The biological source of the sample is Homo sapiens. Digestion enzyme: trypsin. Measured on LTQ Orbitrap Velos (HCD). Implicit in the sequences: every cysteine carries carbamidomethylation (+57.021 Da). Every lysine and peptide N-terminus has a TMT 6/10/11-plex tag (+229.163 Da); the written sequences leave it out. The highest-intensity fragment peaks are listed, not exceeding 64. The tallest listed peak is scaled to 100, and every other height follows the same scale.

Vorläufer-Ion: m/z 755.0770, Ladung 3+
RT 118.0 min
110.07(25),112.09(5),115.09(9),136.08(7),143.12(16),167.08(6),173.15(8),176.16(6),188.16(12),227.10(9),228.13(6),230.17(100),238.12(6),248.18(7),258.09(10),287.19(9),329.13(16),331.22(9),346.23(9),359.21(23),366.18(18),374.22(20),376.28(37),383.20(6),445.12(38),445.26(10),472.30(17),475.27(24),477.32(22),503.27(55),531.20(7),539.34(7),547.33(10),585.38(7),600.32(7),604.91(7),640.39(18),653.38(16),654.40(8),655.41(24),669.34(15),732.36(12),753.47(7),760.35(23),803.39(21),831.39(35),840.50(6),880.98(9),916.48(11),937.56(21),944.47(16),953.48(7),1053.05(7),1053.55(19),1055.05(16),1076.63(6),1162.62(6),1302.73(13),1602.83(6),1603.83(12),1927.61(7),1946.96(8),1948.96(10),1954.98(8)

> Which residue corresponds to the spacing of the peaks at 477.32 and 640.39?
That is a gap of 163.07, so it matches tyrosine (Y) (residue mass 163.06).

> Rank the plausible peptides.
GSEPCALPERPSLYTK
Conf.: confident, 99%

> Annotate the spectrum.
376.28 y1
477.32 y2
640.39 y3
753.47 y4
840.50 y5
937.56 y6
547.33 y7++
880.98 y13++
287.19 b1
374.22 b2
503.27 b3
600.32 b4
760.35 b5
831.39 b6
944.47 b7
1076.63 y7-NH3
1302.73 y9-NH3
346.23 a2
475.27 a3
732.36 a5
803.39 a6
916.48 a7
329.13 internal PCA
383.20 internal PER
112.09 imm. R-NH3
136.08 imm. Y
230.17 tag ion